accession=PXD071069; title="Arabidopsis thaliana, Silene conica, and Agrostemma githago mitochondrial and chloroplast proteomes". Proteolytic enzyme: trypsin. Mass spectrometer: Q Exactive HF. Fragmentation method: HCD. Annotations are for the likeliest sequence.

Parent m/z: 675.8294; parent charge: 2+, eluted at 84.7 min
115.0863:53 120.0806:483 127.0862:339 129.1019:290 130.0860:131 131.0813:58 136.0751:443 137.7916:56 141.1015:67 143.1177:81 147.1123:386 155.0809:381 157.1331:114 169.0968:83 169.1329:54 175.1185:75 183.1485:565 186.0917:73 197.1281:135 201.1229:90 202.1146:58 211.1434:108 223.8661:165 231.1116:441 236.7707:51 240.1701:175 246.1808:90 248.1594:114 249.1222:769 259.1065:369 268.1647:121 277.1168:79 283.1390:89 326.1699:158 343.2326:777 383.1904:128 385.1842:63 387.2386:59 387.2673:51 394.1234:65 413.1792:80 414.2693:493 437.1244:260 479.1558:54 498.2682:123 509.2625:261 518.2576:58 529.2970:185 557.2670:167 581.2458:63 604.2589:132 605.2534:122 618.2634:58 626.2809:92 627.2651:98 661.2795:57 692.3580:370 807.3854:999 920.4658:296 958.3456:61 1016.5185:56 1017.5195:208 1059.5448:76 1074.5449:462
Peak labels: y1 147.1123, y2 246.1808, y3 343.2326, y4 414.2693, y5 529.2970, y6 692.3580, y7 807.3854, y8 920.4658, y9 1017.5195, y9++ 509.2625, y10 1074.5449, b2 277.1168, y1-H2O 129.1019, y1-NH3 130.0860, b2-H2O 259.1065, b4-H2O 413.1792, a2 249.1222, GP-CO internal 127.0862, AP-CO internal 141.1015, GP internal 155.0809, AP internal 169.0968, PV-CO internal 169.1329, PI-CO internal 183.1485, PV internal 197.1281, PI internal 211.1434, GPI internal 268.1647, PID internal 326.1699, GPID internal 383.1904, DYD internal 394.1234, PIDYD internal 604.2589, F immonium 120.0806, Y immonium 136.0751
Candidates, best first:
#1 EFGPIDYDAPVK	confident
Mass error: -4.5 ppm | Share of listed intensity explained: 75% | Bonds covered: 10 of 11 | Residues the ladder does not order: E1-F2